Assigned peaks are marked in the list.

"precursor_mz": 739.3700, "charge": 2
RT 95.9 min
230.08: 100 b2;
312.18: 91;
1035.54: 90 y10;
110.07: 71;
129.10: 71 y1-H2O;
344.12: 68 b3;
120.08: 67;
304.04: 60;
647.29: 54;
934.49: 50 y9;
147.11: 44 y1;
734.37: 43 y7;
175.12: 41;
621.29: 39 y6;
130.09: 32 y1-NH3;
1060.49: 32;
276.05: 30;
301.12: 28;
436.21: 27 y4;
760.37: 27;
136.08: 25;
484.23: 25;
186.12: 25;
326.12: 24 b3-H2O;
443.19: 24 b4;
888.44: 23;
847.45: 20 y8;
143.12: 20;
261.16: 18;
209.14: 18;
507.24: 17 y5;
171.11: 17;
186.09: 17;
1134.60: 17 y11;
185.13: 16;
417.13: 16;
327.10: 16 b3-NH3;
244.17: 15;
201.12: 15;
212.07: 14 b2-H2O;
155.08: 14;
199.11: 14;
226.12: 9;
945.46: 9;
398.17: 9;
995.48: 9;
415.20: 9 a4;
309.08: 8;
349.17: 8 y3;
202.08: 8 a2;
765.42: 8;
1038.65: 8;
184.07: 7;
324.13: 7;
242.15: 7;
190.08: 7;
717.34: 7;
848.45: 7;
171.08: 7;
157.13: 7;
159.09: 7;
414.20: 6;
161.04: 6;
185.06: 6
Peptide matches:
1. NDNVTSLLNASSDK | 90%
Modified residues: none | Matched intensity: 44% | Bond coverage: 11 of 13 | Protein: Myosin-11 (MYH11, P35749)

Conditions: Organism of origin: Homo sapiens. Sample details: material: colon mucosa biopsy (sigmoid); clinical group: healthy control; method: nanoLC C18, Q Exactive Plus, positive DDA, label-free. The technique used to fragment the peptides was HCD.